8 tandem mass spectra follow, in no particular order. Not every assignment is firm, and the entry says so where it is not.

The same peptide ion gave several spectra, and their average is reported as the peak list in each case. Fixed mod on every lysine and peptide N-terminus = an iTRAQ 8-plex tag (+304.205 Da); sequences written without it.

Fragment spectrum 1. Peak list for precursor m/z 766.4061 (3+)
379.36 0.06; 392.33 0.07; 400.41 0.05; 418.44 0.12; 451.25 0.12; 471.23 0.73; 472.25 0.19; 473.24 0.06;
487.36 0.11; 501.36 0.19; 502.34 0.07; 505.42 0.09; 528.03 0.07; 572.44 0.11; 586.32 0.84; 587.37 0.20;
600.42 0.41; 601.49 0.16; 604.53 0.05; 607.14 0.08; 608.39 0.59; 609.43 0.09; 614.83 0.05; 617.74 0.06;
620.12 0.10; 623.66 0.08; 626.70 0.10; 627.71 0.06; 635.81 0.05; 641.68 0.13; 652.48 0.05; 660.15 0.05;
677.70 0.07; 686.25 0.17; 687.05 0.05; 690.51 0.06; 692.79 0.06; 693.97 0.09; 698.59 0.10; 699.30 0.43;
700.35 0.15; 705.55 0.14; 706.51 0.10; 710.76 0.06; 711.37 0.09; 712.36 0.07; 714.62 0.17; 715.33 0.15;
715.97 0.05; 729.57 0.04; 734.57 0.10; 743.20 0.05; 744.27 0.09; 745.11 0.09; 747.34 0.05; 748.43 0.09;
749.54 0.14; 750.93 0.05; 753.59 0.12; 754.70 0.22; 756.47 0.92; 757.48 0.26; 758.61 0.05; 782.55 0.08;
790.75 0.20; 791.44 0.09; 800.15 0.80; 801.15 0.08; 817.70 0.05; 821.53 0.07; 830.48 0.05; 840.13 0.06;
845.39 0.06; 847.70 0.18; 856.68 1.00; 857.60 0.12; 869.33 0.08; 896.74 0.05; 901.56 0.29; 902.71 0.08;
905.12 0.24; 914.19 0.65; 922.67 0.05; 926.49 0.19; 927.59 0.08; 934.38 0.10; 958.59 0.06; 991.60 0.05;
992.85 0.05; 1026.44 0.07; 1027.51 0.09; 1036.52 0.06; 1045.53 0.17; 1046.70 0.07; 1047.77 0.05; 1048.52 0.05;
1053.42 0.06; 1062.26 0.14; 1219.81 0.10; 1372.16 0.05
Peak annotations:
y4	471.23
y5 +D	586.32
y6 +L	699.30
y7 +G	756.47
y9 +GL	926.49
y11²⁺ +GA	528.03
y13²⁺ +PT	626.70
y16²⁺ +VGS	748.43
y18²⁺ +PP	845.39
b1 +S	392.33
b3 +SE	608.39
b4 +P	705.55
b6 +PV	901.56
b7 +G	958.59
b8 +S	1045.53
b12²⁺	686.25
b13²⁺ +G	715.33
b15²⁺ +LG	800.15
b16²⁺ +L	856.68
b17²⁺ +D	914.19
b20²⁺ +PQA	1062.26
b8-H2O	1027.51
b16-H2O²⁺	847.70
b17-H2O²⁺	905.12
a2 or b6²⁺	451.25
y4+i	472.25
y5+i	587.37
b3+i	609.43
y6+i	700.35
y7+i	757.48
b6+i	902.71
y9+i	927.59
b8+i	1046.70
Match: SSEPPVGSPTGAGLGLDPQAR (very high)
Residues the ladder does not order: S2-E3, P9-T10, G11-A12, P18-A20

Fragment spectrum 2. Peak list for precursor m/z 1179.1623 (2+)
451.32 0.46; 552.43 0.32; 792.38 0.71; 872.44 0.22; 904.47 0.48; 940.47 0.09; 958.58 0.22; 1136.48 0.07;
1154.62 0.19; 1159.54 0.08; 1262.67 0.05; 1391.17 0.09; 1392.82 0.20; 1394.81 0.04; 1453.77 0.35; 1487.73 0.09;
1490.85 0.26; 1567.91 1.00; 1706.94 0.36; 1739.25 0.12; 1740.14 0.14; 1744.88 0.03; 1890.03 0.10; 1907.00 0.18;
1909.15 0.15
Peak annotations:
y1 +K	451.32
y2 +T	552.43
y10	1453.77
y15	1909.15
b7	904.47
b12	1490.85
b16	1907.00
y8-NH3	1159.54
b16-NH3	1890.03
Match: SGGLGDLNYPLVSDITK (low); SGGLGDLNYPLISDVTK (very low)

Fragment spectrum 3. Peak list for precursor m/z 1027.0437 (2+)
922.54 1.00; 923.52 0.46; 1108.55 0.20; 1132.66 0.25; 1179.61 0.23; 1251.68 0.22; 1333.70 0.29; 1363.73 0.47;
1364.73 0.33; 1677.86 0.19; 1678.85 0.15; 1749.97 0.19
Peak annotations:
y8	922.54
y10 +AD	1108.55
y11 +A	1179.61
y13 +IA	1363.73
y16 +AQD	1677.86
b11	1333.70
y8+i	923.52
y13+i	1364.73
y16+i	1678.85
Match: AAQDIAAADMAPTHPIR (high)
Residues the ladder does not order: A2-D4, I5-A6, A8-D9, M10-A11, P12-R17

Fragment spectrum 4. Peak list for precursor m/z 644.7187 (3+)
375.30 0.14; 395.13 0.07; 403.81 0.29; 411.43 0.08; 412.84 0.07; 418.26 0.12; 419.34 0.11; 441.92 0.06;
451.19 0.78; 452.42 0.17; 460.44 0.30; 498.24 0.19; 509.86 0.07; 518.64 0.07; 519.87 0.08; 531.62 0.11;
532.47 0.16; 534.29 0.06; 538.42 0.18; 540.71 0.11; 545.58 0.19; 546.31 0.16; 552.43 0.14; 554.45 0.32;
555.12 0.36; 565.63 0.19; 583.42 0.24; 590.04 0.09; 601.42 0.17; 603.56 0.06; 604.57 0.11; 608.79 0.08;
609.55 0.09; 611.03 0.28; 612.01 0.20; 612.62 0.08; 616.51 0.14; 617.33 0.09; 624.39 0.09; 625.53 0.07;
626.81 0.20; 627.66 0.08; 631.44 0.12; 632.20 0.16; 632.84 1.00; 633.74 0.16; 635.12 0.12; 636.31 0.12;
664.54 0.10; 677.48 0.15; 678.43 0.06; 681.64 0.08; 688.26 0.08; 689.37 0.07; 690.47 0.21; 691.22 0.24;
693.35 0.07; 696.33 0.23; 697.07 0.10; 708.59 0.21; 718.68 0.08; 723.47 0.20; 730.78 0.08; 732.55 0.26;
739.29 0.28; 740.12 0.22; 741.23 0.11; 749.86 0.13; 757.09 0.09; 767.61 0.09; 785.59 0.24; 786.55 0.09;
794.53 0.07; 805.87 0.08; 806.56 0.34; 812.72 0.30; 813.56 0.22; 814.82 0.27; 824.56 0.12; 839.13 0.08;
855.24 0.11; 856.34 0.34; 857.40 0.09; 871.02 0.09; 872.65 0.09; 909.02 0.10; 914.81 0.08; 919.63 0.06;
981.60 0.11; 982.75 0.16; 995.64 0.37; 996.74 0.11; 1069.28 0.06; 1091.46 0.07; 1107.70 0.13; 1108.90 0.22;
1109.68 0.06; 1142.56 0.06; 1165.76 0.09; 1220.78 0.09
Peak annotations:
y1 +K	451.19
y2 +T	552.43
y5 +GGT	767.61
y6 +G	824.56
y6²⁺	412.84
b4	785.59
b6 +PL	995.64
b7 +I	1108.90
b7²⁺	555.12
b8 +G	1165.76
b8²⁺	583.42
b11²⁺ +GGT	691.22
y7-H2O	919.63
b4+i	786.55
b6+i	996.74
Match: YGFLPLIGGGTTK (very high)
Residues the ladder does not order: Y1-L4, P5-L6, G9-T11

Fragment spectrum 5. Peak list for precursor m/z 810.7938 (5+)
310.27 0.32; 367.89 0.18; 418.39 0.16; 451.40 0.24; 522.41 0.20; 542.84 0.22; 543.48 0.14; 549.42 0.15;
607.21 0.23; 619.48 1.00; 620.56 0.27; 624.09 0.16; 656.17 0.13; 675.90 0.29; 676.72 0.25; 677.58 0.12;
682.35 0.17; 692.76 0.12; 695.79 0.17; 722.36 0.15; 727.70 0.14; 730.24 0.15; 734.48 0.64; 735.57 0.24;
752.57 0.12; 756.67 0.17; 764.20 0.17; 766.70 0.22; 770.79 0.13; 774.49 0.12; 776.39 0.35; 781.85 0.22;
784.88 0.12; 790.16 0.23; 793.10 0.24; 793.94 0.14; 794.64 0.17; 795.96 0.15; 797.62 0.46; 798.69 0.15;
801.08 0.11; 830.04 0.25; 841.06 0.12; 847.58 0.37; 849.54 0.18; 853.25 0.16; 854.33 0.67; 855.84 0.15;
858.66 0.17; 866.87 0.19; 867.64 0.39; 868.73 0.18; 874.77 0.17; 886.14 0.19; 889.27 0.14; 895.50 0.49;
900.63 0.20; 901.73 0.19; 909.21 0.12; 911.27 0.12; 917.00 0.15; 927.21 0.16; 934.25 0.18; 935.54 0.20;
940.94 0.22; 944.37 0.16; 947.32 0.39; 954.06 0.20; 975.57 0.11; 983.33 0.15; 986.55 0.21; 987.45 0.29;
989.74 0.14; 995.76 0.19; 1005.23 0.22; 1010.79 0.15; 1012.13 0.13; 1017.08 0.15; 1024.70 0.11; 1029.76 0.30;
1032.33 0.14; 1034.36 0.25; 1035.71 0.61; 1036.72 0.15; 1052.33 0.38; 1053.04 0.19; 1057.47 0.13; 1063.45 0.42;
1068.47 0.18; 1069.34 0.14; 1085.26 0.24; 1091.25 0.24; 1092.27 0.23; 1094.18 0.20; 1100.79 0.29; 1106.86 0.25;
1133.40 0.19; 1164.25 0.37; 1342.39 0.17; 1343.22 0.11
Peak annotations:
y1 +K	451.40
y2 +A	522.41
y3 +P	619.48
y3²⁺	310.27
y4 +D	734.48
y5 +I	847.58
y13²⁺	854.33
y17²⁺	1094.18
b1 +I	418.39
b2 +M	549.42
b16²⁺	1091.25
y3+i	620.56
y4+i	735.57
Match: IMFSDWENGYNAMTDTYENLFEAGVIDPAK (high)
Residues the ladder does not order: F3-M13, T14-T16, E18-V25

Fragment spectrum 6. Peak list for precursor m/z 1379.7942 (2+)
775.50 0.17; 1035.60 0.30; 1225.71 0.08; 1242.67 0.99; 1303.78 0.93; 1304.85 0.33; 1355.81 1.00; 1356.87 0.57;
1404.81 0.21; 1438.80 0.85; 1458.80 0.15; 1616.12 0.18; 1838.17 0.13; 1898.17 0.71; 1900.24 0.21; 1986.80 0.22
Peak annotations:
y7	1035.60
y13	1616.12
y16 +PAN	1898.17
b9	1242.67
b10 +L	1355.81
b9-NH3	1225.71
b11-H2O	1438.80
b10+i	1356.87
Match: ELINSPANVLTPAVLAEEAAK (high)
Residues the ladder does not order: E1-S5, P6-N8, T11-V14, L15-K21

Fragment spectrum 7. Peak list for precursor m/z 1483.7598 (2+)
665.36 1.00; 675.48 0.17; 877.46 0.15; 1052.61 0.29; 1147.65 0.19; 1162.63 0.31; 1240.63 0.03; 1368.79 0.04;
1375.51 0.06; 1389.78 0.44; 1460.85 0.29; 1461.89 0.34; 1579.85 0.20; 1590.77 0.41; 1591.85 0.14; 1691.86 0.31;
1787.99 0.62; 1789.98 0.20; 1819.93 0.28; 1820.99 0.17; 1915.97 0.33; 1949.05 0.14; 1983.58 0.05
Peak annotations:
y5	665.36
y7 +VL	877.46
y16	1819.93
y17 +E	1949.05
b7	1147.65
b9 +EI	1389.78
b10 +A	1460.85
b13 +EVV	1787.99
b14 +Q	1915.97
y10-NH3	1162.63
y16+i	1820.99
Match: DIWPTTEEIAEVVQSSVLPDMFR (high)
Residues the ladder does not order: D1-T6, E8-I9, E11-V13, V17-L18, P19-R23

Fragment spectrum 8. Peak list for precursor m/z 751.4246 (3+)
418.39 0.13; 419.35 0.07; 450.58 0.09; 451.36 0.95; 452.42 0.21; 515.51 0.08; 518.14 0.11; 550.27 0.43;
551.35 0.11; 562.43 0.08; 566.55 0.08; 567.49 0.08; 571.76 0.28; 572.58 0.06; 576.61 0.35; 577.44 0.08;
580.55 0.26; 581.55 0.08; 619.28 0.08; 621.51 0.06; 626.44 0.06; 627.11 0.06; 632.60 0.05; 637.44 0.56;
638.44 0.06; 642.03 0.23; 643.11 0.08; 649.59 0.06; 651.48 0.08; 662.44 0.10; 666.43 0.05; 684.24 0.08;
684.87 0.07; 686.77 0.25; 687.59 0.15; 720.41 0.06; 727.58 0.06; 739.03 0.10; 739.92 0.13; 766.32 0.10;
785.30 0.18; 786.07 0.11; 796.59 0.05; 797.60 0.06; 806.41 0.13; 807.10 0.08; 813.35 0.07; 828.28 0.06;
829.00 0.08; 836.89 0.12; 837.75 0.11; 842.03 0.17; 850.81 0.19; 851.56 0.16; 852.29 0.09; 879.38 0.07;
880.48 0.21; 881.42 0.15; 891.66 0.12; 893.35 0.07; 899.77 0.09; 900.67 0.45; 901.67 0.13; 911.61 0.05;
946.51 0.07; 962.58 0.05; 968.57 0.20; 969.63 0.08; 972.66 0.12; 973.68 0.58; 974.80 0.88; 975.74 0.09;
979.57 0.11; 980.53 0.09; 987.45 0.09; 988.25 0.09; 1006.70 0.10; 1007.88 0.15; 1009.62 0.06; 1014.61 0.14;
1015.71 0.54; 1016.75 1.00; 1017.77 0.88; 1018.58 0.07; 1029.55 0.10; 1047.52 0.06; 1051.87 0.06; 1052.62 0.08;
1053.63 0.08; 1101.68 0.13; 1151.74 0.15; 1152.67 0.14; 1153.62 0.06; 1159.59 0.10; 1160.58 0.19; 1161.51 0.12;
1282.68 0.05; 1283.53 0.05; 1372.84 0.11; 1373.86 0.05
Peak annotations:
y1 +K	451.36
y2 +E	580.55
y3 +A	651.48
y4 +D	766.32
y5 +N	880.48
y6 +V	979.57
b1 +I	418.39
b6	946.51
b7 +T	1047.52
b8 +I	1160.58
b9²⁺ +L	637.44
b10 +V	1372.84
b13²⁺ +NDA	836.89
y2-H2O	562.43
y6-NH3	962.58
y1+i	452.42
y2+i	581.55
y5+i	881.42
y6+i	980.53
b8+i	1161.51
b10+i	1373.86
Match: IGNN(deam)EITILVNDAEK (low); IGN(deam)NEITILVNDAEK (low)

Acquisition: Organism(s): Arabidopsis thaliana. Fragmentation was carried out by CID. Expect fragment mass errors of up to 0.5 m/z.